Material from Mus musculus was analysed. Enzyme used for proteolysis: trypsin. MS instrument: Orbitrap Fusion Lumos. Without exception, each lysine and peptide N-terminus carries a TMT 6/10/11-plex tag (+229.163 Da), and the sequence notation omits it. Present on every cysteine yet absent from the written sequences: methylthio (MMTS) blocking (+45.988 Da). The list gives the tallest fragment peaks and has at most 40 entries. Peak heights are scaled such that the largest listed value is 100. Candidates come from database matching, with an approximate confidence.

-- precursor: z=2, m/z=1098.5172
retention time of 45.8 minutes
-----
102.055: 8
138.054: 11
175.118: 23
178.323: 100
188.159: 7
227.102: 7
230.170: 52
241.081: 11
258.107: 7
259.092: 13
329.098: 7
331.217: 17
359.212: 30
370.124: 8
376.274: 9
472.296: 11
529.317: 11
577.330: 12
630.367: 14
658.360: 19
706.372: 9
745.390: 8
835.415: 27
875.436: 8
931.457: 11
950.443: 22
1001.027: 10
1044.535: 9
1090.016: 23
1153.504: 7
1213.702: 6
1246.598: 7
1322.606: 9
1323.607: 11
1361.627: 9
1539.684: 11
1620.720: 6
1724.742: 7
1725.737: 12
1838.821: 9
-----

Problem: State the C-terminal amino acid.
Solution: Arginine, R.

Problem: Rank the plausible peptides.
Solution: ELGESEGLSDDEETISTR, high, 99%

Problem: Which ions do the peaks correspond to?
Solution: Imm-E (102.055); y1 (175.118); tag ion (230.170); int EE-H2O (241.081); int EE (259.092); a1 (331.217); b1 (359.212); b2 (472.296); b3 (529.317); y5 (577.330); a4 (630.367); b4 (658.360); y6 (706.372); b5 (745.390); y7 (835.415); b7 (931.457); y8 (950.443); b8 (1044.535); precursor-NH3^2 (1090.016); b10 (1246.598); y12 (1322.606); y12 M+1 (1323.607); b11 (1361.627); y16 (1724.742); y16 M+1 (1725.737)

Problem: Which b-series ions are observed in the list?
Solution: b1, b2, b3, b4, b5, b7, b8, b10 and b11.

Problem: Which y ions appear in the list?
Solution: y1, y5, y6, y7, y8, y12 and y16.